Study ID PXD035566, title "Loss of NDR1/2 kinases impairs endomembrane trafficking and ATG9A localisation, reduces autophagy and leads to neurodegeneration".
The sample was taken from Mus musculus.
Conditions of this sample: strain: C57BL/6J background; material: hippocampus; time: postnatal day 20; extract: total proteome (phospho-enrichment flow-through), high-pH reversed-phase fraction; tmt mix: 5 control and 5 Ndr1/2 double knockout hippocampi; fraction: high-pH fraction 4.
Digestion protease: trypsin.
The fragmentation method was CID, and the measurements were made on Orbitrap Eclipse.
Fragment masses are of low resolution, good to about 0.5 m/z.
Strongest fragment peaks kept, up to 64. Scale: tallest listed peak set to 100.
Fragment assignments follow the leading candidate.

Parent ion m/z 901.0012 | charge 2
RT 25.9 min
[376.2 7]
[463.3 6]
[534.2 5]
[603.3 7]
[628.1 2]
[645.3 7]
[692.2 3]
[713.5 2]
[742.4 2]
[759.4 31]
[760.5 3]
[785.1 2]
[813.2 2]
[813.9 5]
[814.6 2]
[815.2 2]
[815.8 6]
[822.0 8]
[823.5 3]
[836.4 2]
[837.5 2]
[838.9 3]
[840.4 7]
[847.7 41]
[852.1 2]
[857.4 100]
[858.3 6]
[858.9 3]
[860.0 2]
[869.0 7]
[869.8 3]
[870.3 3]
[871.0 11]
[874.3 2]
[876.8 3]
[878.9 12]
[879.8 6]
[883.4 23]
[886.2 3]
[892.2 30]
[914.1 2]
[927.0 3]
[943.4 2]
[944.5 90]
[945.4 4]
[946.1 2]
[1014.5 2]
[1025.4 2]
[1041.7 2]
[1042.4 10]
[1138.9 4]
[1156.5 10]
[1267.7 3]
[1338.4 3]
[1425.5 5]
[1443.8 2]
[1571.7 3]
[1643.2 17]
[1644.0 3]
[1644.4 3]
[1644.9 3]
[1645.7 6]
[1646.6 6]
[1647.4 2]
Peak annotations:
376.2	y1
463.3	y2
534.2	y3
759.4	y5
760.5	y5+i
840.4	b6-NH3
857.4	b6
858.3	b6+i
870.3	y6-NH3
892.2	parent-H2O^2
944.5	y7
945.4	y7+i
1014.5	a8
1025.4	b8-NH3
1042.4	b8
1156.5	y9
1267.7	b10
Top candidate: [TMT6plex]-STARPN[Deamidated]GQPQASK[TMT6plex] [99%]
Mods: a TMT 6/10/11-plex tag on the N-terminus, deamidation on N6 and a TMT 6/10/11-plex tag on K13
Monoisotopic mass: 1799.9896 Da
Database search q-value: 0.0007
Source protein: Ras-related protein Rab-5B (Rab5b, P61021)
Neutral mass: 1799.988 Da
Stretches of unproven order: S1-R4, P5-N6, G7-Q8, P9-Q10